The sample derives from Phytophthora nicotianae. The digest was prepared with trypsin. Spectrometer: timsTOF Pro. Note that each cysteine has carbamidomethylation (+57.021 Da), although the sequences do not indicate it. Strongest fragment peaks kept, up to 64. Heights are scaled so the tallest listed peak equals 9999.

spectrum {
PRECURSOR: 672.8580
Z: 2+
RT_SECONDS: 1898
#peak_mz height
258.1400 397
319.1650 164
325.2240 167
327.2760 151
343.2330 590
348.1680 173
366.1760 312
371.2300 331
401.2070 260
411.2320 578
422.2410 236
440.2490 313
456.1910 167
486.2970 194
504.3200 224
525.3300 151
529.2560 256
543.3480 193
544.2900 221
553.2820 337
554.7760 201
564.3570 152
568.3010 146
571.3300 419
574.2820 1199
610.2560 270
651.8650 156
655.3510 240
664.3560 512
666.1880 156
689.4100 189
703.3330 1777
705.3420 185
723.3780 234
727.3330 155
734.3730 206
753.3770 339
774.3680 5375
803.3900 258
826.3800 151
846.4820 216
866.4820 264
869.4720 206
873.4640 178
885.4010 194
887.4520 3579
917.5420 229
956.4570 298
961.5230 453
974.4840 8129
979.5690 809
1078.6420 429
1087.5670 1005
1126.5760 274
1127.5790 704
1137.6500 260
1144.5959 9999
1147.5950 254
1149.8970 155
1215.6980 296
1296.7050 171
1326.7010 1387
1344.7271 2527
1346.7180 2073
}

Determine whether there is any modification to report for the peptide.
No, none to report.

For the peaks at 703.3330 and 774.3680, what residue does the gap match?
Observed 71.0350, residue mass 71.0371, matched to alanine (A).

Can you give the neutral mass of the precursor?
1343.701 Da, found by subtracting 1.00728 from the m/z and multiplying the difference by 2.

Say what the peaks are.
411.23 is y3 +YTK, 574.28 is y4 +Y, 703.33 is y5 +E, 774.37 is y6 +A, 887.45 is y7 +L, 974.48 is y8 +S, 1087.57 is y9 +L, 544.29 is y9(2+), 1144.60 is y10 +G, 258.14 is b3 +SIG, 371.23 is b4 +L, 956.46 is y8-18, 1126.58 is y10-18, 1127.58 is y10-17, 440.25 is b5-18, 343.23 is a4, 401.21 is internal SLAE

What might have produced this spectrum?
SIGLSLAEYYTK (prob. 99%)

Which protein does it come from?
C-factor (AM588_10009042, A0A0W8DKU3), residues 16 to 27 (other genes whose proteins hold it: 4).